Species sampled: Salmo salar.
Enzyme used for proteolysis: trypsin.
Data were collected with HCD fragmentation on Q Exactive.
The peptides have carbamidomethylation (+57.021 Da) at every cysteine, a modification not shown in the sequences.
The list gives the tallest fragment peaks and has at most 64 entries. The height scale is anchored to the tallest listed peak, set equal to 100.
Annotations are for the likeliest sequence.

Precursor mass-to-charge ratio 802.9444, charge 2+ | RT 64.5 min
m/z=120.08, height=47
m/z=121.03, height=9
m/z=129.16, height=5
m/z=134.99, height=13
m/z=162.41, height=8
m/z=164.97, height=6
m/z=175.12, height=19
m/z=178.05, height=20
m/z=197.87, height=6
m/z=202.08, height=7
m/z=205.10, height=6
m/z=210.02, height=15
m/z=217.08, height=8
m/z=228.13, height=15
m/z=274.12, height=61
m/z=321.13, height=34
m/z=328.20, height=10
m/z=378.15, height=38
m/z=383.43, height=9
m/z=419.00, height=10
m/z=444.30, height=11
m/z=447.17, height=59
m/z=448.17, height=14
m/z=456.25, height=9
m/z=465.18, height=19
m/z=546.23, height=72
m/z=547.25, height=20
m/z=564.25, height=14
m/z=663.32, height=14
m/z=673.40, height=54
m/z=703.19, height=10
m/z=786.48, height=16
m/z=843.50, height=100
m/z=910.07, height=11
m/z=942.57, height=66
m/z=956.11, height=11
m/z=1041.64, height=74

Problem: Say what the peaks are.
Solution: 175.12 y1 +R | 444.30 y4 +GLV | 673.40 y7 +GTA | 786.48 y8 +I | 843.50 y9 +G | 942.57 y10 +V | 1041.64 y11 +V | 321.13 b2 +[+42.0106]-MF | 378.15 b3 +G | 465.18 b4 +S | 564.25 b5 +V | 663.32 b6 +V | 447.17 b4-18 | 546.23 b5-18 | 205.10 FG internal | 228.13 GIG internal | 120.08 immonium F

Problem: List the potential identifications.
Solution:
1. [+42.0106]-MFGSVVVGIGTAGLVR 99%

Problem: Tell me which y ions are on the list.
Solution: y1, y4, y7, y8, y9, y10 and y11.

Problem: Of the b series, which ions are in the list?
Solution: b2, b3, b4, b5 and b6.

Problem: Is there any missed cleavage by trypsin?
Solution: There are none.